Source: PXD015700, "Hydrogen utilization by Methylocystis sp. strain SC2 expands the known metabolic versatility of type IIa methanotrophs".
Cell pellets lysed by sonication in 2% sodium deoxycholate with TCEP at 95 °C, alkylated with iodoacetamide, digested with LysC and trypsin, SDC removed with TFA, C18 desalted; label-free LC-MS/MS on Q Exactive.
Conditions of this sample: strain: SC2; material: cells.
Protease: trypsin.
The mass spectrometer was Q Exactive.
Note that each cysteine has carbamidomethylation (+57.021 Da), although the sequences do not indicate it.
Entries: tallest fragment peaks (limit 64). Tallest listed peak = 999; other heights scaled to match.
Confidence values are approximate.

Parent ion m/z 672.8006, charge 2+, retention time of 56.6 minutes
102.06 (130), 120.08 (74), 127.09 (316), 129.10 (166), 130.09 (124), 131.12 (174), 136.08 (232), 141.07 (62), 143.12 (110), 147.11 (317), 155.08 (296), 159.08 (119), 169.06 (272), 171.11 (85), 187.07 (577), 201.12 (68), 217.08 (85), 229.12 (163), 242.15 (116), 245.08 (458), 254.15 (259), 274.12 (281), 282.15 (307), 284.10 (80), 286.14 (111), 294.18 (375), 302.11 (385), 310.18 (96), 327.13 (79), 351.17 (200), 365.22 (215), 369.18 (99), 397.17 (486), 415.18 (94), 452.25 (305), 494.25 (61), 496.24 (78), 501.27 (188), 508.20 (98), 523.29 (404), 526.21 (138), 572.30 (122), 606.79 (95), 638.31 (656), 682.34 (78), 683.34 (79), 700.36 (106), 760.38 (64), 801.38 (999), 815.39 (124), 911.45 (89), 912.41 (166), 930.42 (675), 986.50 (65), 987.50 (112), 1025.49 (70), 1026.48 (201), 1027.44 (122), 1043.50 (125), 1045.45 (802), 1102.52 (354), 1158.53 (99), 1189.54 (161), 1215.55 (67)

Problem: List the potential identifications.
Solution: EGLDEYDASAFK
Probability: 99%

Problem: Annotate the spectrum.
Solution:
- 102.06: a1+
- 120.08: imm(F)
- 129.10: y1-H2O+
- 130.09: y1-NH3+
- 136.08: imm(Y)
- 143.12: int. GL-CO
- 147.11: y1+
- 159.08: a2+
- 169.06: b2-H2O+
- 171.11: int. GL
- 187.07: b2+
- 201.12: int. LD-CO
- 217.08: int. DE-CO
- 229.12: int. LD
- 245.08: int. DE
- 282.15: b3-H2O+
- 286.14: int. GLD
- 294.18: y2+
- 365.22: y3+
- 397.17: b4-H2O+
- 415.18: b4+
- 452.25: y4+
- 523.29: y5+
- 526.21: b5-H2O+
- 638.31: y6+
- 801.38: y7+
- 912.41: y8-H2O+
- 930.42: y8+
- 1027.44: y9-H2O+
- 1045.45: y9+
- 1158.53: y10+
- 1215.55: y11+
Probably mixed in: DWLDDGAAPDAAK [z=2] - b2+ 302.11, y5+ 501.27, y6+ 572.30, y8+ 700.36, y9+ 815.39, y11+ 1043.50